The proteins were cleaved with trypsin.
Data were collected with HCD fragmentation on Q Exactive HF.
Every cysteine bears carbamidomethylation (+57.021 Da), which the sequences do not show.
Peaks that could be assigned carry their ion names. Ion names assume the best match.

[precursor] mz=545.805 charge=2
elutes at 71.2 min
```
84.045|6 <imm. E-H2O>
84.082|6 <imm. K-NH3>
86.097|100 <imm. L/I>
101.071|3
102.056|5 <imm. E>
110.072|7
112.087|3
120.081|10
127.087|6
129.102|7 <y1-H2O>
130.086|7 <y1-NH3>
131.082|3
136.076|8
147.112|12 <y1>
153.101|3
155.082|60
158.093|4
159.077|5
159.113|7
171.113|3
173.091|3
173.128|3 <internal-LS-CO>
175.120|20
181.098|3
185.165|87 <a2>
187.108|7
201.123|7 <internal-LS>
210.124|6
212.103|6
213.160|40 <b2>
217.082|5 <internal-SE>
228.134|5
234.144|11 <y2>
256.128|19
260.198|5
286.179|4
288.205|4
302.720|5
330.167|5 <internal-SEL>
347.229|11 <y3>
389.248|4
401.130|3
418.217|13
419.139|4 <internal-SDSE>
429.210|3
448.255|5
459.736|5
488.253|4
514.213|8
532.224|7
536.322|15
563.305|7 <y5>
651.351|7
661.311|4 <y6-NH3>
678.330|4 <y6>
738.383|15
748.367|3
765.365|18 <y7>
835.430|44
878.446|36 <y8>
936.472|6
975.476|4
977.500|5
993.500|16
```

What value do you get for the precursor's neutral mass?
Neutral mass = 2 × (m/z − 1.00728) = 1089.595 Da.

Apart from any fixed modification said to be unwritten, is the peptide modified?
No modification to report.

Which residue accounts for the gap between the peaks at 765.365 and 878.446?
The match is leucine or isoleucine (L/I): gap 113.081, residue mass 113.084.

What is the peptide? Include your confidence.
IVLSDSELSK
ID confidence: confident